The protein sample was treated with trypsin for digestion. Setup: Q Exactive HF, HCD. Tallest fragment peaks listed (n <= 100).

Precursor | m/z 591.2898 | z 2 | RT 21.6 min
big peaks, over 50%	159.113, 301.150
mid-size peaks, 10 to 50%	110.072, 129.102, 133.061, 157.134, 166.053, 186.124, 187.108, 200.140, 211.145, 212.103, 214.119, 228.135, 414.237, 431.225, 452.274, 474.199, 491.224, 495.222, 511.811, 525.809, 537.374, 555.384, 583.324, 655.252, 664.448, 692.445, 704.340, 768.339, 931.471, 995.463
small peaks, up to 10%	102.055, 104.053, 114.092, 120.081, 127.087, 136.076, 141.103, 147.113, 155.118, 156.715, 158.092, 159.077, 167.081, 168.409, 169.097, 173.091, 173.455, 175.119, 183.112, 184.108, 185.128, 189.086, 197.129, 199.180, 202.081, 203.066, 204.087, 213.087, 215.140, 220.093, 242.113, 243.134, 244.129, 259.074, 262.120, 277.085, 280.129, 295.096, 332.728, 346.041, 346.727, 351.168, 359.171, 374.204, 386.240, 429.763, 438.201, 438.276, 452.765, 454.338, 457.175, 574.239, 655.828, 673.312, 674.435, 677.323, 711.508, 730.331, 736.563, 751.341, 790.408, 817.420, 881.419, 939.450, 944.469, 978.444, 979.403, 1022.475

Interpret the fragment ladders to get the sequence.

The precursor, m/z 591.2898 with charge state 2+, has neutral mass 1180.565 Da.

y ions in order from the C-terminus, measured from water plus a proton (19.018):
y1 147.113: +128.095 = K
y3 351.168: +204.055 = possibly G + M(+15.99)
y4 438.201: +87.033 = S
y5 495.222: +57.021 = G
y6 655.252: +160.030 = C(+57.02)
y7 768.339: +113.087 = L/I
y8 881.419: +113.080 = L/I
y9 995.463: +114.044 = N
Last y ion to MH+: 186.11 = possibly S + V

b series read N-terminus first; origin at a proton (1.007):
b2 187.108: +186.101 = possibly S + V
b3 301.150: +114.042 = N
b4 414.237: +113.087 = L/I

Partial sequence: <186.101>NLLC[Carbamidomethyl]GS<204.055>K. Mass does not tell L from I, so L stands for either.

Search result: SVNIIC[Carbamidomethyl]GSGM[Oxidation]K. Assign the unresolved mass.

- SV: calculated 186.100, observed 186.101
- GM[Oxidation]: calculated 204.057, observed 204.055
Calculated mass 1180.558 Da; observed 1180.565 Da.

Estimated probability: 0.90
Interpreted peaks: y1 147.113 | y3 351.168 | y4 438.201 | y5 495.222 | y6 655.252 | y7 768.339 | y8 881.419 | y9 995.463 | b2 187.108 | b3 301.150 | b4 414.237 | y1-H2O 129.102 | y4-CH4SO 374.204 | y5-CH4SO 431.225 | y7-CH4SO 704.340 | y8-CH4SO 817.420 | y9-CH4SO 931.471 | y9-NH3 978.444 | b2-H2O 169.097 | a2 159.113 | a4 386.240 | internal-GSG 202.081 | imm M 104.053